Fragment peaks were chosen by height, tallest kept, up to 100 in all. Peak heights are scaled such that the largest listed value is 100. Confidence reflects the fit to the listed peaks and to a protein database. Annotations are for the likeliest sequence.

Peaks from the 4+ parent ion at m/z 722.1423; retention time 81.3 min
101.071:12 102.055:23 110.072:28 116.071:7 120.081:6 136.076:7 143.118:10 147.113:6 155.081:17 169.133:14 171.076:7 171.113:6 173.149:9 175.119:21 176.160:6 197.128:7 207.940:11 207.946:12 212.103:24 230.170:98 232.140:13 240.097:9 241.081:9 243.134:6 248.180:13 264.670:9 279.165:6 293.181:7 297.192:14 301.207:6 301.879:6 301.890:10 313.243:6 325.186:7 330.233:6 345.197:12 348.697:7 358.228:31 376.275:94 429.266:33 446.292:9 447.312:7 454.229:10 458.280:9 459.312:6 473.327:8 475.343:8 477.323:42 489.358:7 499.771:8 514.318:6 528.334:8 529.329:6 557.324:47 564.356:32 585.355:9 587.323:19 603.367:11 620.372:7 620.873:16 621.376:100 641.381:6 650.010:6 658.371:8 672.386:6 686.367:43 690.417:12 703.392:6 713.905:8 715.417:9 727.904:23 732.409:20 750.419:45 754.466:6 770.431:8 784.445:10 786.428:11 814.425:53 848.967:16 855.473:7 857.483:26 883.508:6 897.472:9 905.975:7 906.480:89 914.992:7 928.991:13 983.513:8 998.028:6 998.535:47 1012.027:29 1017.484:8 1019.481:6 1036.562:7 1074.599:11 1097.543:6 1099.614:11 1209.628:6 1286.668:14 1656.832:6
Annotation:
621.376 → y4
230.170 → intact tag
376.275 → y1
906.480 → b12(2+)
814.425 → b5
557.324 → b3
750.419 → y5
686.367 → b4
477.323 → y2
429.266 → b2
564.356 → y3
358.228 → b1
1012.027 → b15(2+)
212.103 → int. PGG
102.055 → E immonium
727.904 → b9(2+)
732.409 → y5-18
155.081 → int. PG
848.967 → b11(2+)
101.071 → Q immonium
603.367 → y4-18
1074.599 → y9
786.428 → a5
143.118 → int. GL-28
784.445 → b10(2+)
454.229 → int. PGGLE
897.472 → b12-18(2+)
715.417 → int. K(+229.16)LED
658.371 → a4
983.513 → b14(2+)
325.186 → int. PGGL
1036.562 → y16(2+)
529.329 → a3
243.134 → int. LE
330.233 → a1
1097.543 → b8
459.312 → y2-18
883.508 → int. PGEK(+229.16)LE
641.381 → int. PGEK(+229.16)
754.466 → int. PGEK(+229.16)L
171.113 → int. GL
Peptide call: (+229.16)-QAQEQPGEK(+229.16)LEDPGGLEGSTK(+229.16)
Reliability: very strong
Molecular formula: C115[13C]12H208N29[15N]3O43
Error: +0.5 ppm
Backbone bonds with an ion: 17 of 20
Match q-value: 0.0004
Neutral mass: 2884.540 Da

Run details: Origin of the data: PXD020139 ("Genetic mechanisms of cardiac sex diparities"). The sample was prepared from Mus musculus. Experimental condition: material: heart; mixed conditions: sexes and strains or genotypes in one TMT set; fraction: 3. Protein digestion was performed with trypsin. The spectra come from Q Exactive HF, and fragmentation was by HCD.